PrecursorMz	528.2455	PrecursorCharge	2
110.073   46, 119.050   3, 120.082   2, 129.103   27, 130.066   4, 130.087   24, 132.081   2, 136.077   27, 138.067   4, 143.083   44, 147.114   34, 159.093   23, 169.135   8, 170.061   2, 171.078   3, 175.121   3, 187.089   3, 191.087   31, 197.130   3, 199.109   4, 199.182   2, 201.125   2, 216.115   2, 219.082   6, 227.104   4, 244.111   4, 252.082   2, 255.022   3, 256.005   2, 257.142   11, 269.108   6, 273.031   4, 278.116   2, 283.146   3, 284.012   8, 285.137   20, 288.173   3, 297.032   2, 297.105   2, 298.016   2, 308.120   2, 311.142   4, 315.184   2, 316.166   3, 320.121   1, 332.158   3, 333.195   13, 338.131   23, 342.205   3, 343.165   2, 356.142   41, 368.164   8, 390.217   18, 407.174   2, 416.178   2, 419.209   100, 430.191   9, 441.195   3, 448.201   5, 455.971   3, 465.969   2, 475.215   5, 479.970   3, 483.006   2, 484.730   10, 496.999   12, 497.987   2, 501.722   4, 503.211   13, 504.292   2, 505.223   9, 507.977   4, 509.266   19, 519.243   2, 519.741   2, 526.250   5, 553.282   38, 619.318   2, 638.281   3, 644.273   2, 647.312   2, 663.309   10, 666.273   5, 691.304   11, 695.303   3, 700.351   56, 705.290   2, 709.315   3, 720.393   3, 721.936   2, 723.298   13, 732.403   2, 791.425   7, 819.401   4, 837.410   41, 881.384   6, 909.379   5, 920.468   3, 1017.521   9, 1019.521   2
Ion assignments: 147.114 y1, 333.195 y2, 390.217 y3, 553.282 y4, 700.351 y5, 837.410 y6, 419.209 y6^2, 484.730 y7^2, 219.082 b2, 356.142 b3, 503.211 b4, 666.273 b5, 723.298 b6, 909.379 b7, 129.103 y1-H2O, 130.087 y1-NH3, 315.184 y2-H2O, 316.166 y2-NH3, 338.131 b3-H2O, 705.290 b6-H2O, 191.087 a2, 475.215 a4, 638.281 a5, 695.303 a6, 881.384 a7, 519.243 p-H2O^2, 216.115 int GW-CO, 244.111 int GW, 257.142 int HF-CO, 269.108 int MH, 283.146 int FY-CO, 285.137 int HF, 311.142 int FY, 368.164 int FYG, 407.174 int YGW, 416.178 int MHF, 448.201 int HFY, 505.223 int HFYG, 110.073 immonium H, 120.082 immonium F, 136.077 immonium Y, 159.093 immonium W, 519.741 p-H2O^2 iso1
Sequence: SMHFYGWK
Conf.: almost certain, 99%
Mods: none; Elemental formula: C51H66N12O11S; Precursor error: +6.6 ppm; Intensity explained: 73%; Protein: Ribonucleoside-diphosphate reductase large subunit (RRM1, P23921); Protein positions: 722-729; Species: Homo sapiens; Stretches of unproven order: none

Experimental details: Material from Homo sapiens was analysed. Precursor fragmentation: HCD.